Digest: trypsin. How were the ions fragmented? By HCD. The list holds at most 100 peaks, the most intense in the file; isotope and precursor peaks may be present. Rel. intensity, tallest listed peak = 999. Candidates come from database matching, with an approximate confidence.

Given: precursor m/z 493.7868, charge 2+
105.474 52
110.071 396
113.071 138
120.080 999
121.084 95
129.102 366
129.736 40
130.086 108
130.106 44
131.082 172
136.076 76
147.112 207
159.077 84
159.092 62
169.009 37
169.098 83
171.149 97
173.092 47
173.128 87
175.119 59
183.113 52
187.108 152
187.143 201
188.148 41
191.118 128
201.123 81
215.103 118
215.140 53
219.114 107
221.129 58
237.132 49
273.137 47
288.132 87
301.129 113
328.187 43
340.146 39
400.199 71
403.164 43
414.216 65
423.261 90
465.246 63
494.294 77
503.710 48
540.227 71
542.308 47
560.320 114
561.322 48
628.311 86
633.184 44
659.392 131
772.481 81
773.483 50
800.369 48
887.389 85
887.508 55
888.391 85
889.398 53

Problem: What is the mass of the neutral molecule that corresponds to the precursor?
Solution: 985.559 Da [(m/z − 1.00728) × 2].

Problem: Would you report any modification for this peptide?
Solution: Modifications to report: none.

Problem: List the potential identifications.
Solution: VDIVHYLK
Conf.: near certain
Other possibilities: nothing close

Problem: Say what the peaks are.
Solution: 110.071 (imm. H), 129.102 (y1-H2O), 130.086 (y1-NH3), 130.106 (y1-H2O isotope), 136.076 (imm. Y), 147.112 (y1), 187.108 (a2), 215.103 (b2), 328.187 (b3), 400.199 (internal VHY), 414.216 (internal HYL), 423.261 (y3), 465.246 (internal DIVH), 542.308 (y4-H2O), 560.320 (y4), 561.322 (y4 isotope), 659.392 (y5), 772.481 (y6), 773.483 (y6 isotope), 887.508 (y7)

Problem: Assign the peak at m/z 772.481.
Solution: m/z 772.481: y6, the last 6 residues (IVHYLK), charge 1+.

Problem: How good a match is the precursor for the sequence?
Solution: The calculated m/z is 493.7871, so the error is -0.6 ppm.